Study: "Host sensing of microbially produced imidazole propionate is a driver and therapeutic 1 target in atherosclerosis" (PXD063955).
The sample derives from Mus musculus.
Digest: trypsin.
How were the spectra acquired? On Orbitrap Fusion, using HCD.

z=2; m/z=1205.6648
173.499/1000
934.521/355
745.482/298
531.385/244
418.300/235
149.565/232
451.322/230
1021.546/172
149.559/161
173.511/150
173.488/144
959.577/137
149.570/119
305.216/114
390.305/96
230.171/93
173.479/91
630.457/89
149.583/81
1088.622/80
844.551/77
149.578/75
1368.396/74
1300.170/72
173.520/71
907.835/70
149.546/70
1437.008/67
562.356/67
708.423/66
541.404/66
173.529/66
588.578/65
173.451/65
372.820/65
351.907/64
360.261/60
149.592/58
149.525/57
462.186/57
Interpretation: [TMTpro]-LLVDVDESTLSPEEQK[TMTpro] (confidence 0.99)
Elemental formula: C93[13C]14H178N20[15N]4O37
Theoretical neutral mass: 2409.3136 Da
Precursor mass error: +0.6 ppm
Explained intensity: 41%
Backbone bonds with an ion: 11 of 15
Protein match: Splicing factor 3B subunit 1 (Sf3b1, Q99NB9)
Residues: 478-493
Protein's organism: Mus musculus
Measured neutral mass: 2409.315 Da
Peak labels:
173.499/1000 "?"
934.521/355 "y5"
745.482/298 "b4"
531.385/244 "b2"
418.300/235 "b1"
149.565/232 "?"
451.322/230 "y1"
1021.546/172 "y6"
149.559/161 "?"
173.511/150 "?"
173.488/144 "?"
959.577/137 "b6"
149.570/119 "?"
305.216/114 "cleaved tag"
390.305/96 "a1"
230.171/93 "?"
173.479/91 "?"
630.457/89 "b3"
149.583/81 "?"
1088.622/80 "b7"
844.551/77 "b5"
149.578/75 "?"
1368.396/74 "?"
1300.170/72 "?"
173.520/71 "?"
907.835/70 "?"
149.546/70 "?"
1437.008/67 "?"
562.356/67 "y2-NH3"
708.423/66 "y3"
541.404/66 "?"
173.529/66 "?"
588.578/65 "?"
173.451/65 "?"
372.820/65 "?"
351.907/64 "?"
360.261/60 "?"
149.592/58 "?"
149.525/57 "?"
462.186/57 "?"